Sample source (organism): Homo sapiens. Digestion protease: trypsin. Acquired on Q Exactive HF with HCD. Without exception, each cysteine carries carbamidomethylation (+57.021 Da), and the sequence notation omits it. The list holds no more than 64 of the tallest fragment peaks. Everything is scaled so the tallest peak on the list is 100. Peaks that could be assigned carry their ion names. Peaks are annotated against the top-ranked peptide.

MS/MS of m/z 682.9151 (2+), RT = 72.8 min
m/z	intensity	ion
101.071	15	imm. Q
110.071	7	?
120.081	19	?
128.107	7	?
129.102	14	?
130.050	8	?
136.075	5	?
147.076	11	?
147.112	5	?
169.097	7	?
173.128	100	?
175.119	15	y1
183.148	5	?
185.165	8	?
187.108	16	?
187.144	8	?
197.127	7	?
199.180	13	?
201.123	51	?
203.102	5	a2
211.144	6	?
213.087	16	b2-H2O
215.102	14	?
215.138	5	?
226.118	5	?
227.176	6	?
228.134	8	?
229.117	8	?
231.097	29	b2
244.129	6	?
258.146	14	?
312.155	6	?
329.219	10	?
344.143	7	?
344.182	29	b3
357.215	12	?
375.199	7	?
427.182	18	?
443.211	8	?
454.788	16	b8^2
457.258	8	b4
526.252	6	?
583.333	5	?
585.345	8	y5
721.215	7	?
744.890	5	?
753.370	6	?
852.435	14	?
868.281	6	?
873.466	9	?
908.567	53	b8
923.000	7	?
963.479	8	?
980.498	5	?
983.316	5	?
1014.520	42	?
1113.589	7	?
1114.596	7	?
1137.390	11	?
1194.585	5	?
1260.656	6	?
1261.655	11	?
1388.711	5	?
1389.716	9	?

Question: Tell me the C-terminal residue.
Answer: That is arginine (R).

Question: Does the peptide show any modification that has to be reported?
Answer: No modification to report.

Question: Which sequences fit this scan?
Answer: TELLPLIKPQGR (prob. 99%)

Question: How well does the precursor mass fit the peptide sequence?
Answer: The m/z calculates to 682.9166, so the error is -2.3 ppm.

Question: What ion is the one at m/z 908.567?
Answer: The peak at m/z 908.567 belongs to b8, i.e. the first 8 residues (TELLPLIK), charge 1+.